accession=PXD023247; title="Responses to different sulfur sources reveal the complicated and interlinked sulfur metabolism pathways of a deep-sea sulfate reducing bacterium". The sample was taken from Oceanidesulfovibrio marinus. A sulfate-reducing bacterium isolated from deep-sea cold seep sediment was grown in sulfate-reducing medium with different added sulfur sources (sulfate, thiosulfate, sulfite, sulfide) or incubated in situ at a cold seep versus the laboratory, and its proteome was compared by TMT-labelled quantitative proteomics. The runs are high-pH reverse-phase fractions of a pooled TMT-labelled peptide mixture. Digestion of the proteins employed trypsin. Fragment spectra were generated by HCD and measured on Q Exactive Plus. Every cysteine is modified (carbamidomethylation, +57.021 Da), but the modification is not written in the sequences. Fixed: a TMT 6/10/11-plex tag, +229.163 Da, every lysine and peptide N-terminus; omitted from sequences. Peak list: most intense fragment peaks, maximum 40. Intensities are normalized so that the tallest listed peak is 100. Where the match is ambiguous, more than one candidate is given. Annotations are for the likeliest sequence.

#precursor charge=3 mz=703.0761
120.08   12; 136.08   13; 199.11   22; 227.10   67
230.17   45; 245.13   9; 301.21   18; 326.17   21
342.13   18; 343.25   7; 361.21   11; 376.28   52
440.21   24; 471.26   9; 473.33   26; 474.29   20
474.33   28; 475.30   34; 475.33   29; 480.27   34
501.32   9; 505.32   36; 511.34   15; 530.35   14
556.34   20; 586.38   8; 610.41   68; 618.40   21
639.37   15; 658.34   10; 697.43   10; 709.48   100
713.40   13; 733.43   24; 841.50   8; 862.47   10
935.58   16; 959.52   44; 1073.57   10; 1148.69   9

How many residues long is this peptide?
Length: 15 residues.

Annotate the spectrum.
y1 +K = 376.28, y2 +E = 505.32, y3 +L = 618.40, y4 +D = 733.43, y5 +Q[+0.9840] = 862.47, y6 +P = 959.52, y6^2+ = 480.27, y7 +N = 1073.57, b1 +A = 301.21, b3 +PL = 511.34, b4 +V = 610.41, b5 +V = 709.48, b7 +PE = 935.58, b9 +VN = 1148.69, y6-H2O^2+ = 471.26, int. PE-CO = 199.11, int. PE = 227.10, int. VPE = 326.17, int. PQ[+0.9840]D = 342.13, int. PEVN = 440.21, whole tag = 230.17

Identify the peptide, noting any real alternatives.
{"APLVVPEVNPQ[+0.9840]DLEK": "near certain, 99%"}

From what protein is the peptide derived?
Aspartate-semialdehyde dehydrogenase (asd, A0A6P1ZPW2), residues 107 to 121.